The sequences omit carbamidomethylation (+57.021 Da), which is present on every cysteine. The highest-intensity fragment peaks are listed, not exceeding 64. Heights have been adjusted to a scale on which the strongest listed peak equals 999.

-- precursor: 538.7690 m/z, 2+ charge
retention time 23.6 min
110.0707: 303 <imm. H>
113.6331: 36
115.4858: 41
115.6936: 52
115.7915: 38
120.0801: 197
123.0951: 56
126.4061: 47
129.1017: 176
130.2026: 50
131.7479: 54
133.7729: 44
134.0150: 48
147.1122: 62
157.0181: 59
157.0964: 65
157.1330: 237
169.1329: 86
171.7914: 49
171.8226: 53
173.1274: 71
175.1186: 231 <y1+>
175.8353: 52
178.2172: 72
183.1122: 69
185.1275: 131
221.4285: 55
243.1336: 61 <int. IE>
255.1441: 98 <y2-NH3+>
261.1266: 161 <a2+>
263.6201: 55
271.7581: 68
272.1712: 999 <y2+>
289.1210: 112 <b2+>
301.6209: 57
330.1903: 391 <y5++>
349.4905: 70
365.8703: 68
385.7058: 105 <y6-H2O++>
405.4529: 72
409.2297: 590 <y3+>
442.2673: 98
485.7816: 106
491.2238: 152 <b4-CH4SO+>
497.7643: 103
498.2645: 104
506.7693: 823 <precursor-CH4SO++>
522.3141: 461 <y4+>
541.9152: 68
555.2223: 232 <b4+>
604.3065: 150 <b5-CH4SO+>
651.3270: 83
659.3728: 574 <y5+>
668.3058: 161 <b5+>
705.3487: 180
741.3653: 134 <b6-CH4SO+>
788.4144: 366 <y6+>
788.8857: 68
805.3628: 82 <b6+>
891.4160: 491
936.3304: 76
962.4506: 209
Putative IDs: {"[Formyl]-M[Oxidation]IEHLHPR": 0.85}
Modifications: formylation on the N-terminus and oxidation on M1; Chemical formula: C46H73N15O13S; Explained intensity: 61%; Cleavages seen: 6 of 7; Protein match: DUF4271 domain-containing protein (Fjoh_0555, A5FMI6); Precursor neutral mass: 1075.523 Da

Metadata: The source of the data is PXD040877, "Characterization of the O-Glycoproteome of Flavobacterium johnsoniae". Biological source: Flavobacterium johnsoniae UW101. Sample details: strain: UW101; extract: SDS-PAGE gel bands, trypsin digest. Proteolytic enzyme: trypsin. The instrument used was Orbitrap Fusion Lumos.